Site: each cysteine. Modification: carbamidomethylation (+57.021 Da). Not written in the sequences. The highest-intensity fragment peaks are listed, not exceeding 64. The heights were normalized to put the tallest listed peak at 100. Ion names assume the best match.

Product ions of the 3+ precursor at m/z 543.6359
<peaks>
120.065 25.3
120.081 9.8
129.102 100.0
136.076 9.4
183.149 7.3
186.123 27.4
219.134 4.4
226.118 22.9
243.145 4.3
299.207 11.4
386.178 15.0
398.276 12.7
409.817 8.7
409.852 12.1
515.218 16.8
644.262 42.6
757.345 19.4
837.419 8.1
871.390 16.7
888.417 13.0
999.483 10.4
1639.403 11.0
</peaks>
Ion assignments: 120.08 imm(F); 129.10 b2++; 226.12 y3++
Possible sequences:
- KKIHPLQVM(ox)SEFR, probability 0.60
- something unlisted, probability 0.40

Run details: The sample was prepared from Homo sapiens. Experimental condition: material: neutrophil extracellular trap proteins (nuclease-released); treatment: PMA (phorbol 12-myristate 13-acetate); dose: 50 nM; time: 4 h stimulation; medium: RPMI 1640 with 2% human AB serum. Proteins were subjected to digestion with trypsin. Measurements were performed with Q Exactive as the instrument.